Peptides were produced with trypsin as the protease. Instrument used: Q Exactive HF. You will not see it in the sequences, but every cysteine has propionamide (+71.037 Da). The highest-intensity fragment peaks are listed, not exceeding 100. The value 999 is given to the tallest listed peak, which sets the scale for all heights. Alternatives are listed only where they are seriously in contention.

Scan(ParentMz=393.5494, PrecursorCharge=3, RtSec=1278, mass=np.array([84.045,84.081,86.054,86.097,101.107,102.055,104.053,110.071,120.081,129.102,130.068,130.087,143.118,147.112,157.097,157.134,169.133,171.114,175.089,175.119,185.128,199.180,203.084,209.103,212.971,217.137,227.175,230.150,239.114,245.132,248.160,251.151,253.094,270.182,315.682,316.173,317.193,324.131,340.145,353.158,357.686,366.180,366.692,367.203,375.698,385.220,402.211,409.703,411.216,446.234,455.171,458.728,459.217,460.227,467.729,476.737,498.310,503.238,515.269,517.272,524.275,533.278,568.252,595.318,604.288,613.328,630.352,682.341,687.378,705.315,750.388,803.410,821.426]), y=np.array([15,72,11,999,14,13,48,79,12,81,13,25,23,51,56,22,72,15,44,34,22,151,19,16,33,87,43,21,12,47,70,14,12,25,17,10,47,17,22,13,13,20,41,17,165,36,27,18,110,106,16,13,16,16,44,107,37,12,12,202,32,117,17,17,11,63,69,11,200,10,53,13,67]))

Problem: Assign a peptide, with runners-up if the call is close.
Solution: ILMAHDIHTK (firm)

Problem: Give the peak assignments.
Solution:
imm K-NH3 84.081
imm L/I 86.097
imm K 101.107
imm M 104.053
imm H 110.071
y1-H2O 129.102
y1-NH3 130.087
y1 147.112
int MA-CO 175.089
a2 199.180
int MA 203.084
int AH 209.103
int LM-CO 217.137
b2 227.175
y2-H2O 230.150
int HT 239.114
int LM 245.132
y2 248.160
int IH 251.151
int HD 253.094
int AHD 324.131
int MAH 340.145
y6-H2O(2+) 366.692
y6(2+) 375.698
y3 385.220
y7-H2O(2+) 402.211
y7(2+) 411.216
int MAHD 455.171
y8-H2O(2+) 467.729
y8(2+) 476.737
int HDIH 503.238
y9-H2O(2+) 524.275
y9(2+) 533.278
y5-H2O 595.318
y5 613.328
y6 750.388
y7-H2O 803.410
y7 821.426
Another precursor seems to contribute: VGLAEAAR/2 at m/z 393.73, with b2 157.097, y1 175.119, b3 270.182, y3 317.193, y4 446.234, y5 517.272, y6 630.352, y7 687.378